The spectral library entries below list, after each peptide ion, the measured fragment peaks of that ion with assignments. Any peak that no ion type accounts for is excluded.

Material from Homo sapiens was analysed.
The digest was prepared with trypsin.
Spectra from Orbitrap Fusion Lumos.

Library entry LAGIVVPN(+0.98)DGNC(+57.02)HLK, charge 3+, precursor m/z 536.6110
143.117 18 GI-28 internal
147.112 11 y1
157.133 33 a2
171.112 10 GI internal
171.149 12 VV-28 internal
185.128 23 b2
197.128 8 VP internal
199.144 5 VV internal
214.155 16 a3
224.139 10 b3-18
242.149 45 b3
260.196 7 y2
270.181 37 GIV internal
328.114 6 PN(+0.98)D internal
341.218 18 AGIV internal
422.193 5 y7^2+
519.227 8 y9-18^2+
519.725 9 y9-18^2+ 13C
528.236 100 y9^2+
728.351 13 y6
843.377 17 y7
958.404 32 y8
1037.445 12 y9-18
1055.454 92 y9
Confidence: near certain

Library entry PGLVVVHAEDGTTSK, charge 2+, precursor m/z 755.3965
129.101 12 y1-18
130.086 6 y1-17
147.112 12 y1
155.081 31 b2
234.144 17 y2
240.169 7 a3
268.165 81 b3
335.193 13 y3
339.239 48 a4
367.233 79 b4
438.307 17 a5
453.173 6 HAED internal
466.302 56 b5
493.261 23 y5
522.757 5 y10^2+
565.370 20 b6
608.289 12 y6
621.821 7 y12^2+
674.432 5 a7
702.430 18 b7
737.332 17 y7
746.386 5 prec-18^2+
746.892 8 prec-17^2+
773.467 8 b8
790.358 6 y8-18
808.367 42 y8
927.420 11 y9-18
945.424 100 y9
1017.534 12 b10
1044.493 78 y10
1125.545 7 y11-18
1143.559 63 y11
1157.580 6 b12-18
1242.625 15 y12
Confidence: near certain